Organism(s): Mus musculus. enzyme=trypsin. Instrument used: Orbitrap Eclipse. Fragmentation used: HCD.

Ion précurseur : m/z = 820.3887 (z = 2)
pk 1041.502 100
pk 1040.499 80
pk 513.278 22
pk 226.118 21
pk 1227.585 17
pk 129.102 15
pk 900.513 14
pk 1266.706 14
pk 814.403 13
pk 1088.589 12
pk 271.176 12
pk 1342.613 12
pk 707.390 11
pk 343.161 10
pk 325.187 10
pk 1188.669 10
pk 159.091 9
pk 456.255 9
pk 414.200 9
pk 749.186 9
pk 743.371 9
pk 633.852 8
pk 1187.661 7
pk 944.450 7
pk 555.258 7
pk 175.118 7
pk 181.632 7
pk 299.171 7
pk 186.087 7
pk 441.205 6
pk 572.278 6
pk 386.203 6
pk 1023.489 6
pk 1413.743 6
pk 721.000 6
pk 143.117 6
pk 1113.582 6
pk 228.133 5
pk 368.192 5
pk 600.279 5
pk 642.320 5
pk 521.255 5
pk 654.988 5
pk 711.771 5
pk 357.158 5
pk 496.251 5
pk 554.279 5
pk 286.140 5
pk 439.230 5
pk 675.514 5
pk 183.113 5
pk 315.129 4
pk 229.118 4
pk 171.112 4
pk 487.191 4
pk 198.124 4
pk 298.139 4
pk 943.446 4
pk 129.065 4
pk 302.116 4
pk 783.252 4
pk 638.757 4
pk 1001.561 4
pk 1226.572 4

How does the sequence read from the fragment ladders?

The precursor is at m/z 820.3887, its charge is 2+, and its neutral mass is 1638.763 Da.

With water plus a proton (19.018) as the starting point, the y ladder from the C-terminus reads:
y1 175.118: +156.100 = R
y(n) 456.255: +281.137 = a gap, left open
y(n) 513.278: +57.023 = G
y(n) 642.320: +129.042 = E
y(n) 743.371: +101.051 = T
y(n) 814.403: +71.032 = A
y(n) 943.446: +129.043 = E
y(n) 1040.499: +97.053 = P
y(n) 1226.572: +186.073 = W
The gap from the last y ion to the whole peptide (MH+) is 413.20, which corresponds to a gap, left open

Beginning at a proton (1.007), read the b ions from the N-terminus:
b(n) 129.065: +128.058 = a gap, perhaps Q, or A + G
b(n) 186.087: +57.022 = G
b(n) 299.171: +113.084 = L/I
b(n) 414.200: +115.029 = D
b(n) 600.279: +186.079 = W

The steps fix [128.058 Da]GLDWPEATEG[281.137 Da]R, where a mass stands for residues that they leave open. L = Leu or Ile.

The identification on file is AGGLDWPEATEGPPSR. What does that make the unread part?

128.058: AG, 128.059 by calculation
281.137: PPS, 281.138 by calculation
The whole peptide comes to 1638.764 Da, against 1638.763 measured.

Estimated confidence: 99%
Matched peaks: 129.065: b2; 159.091: W immonium; 175.118: y1; 186.087: b3; 228.133: int(GGL); 271.176: a4; 286.140: int(GLD); 298.139: int(PEA); 299.171: b4; 343.161: int(GGLD); 386.203: a5; 414.200: b5; 439.230: y4-NH3; 456.255: y4; 496.251: y5-NH3; 513.278: y5; 572.278: a6; 600.279: b6; 642.320: y6; 743.371: y7; 814.403: y8; 943.446: y9; 1040.499: y10; 1041.502: y10 iso1; 1226.572: y11
Looks chimeric with: KVPQVSTPTLVEVSR (2+), giving 900.513: y8; 1001.561: y9; 1088.589: y10; 1187.661: y11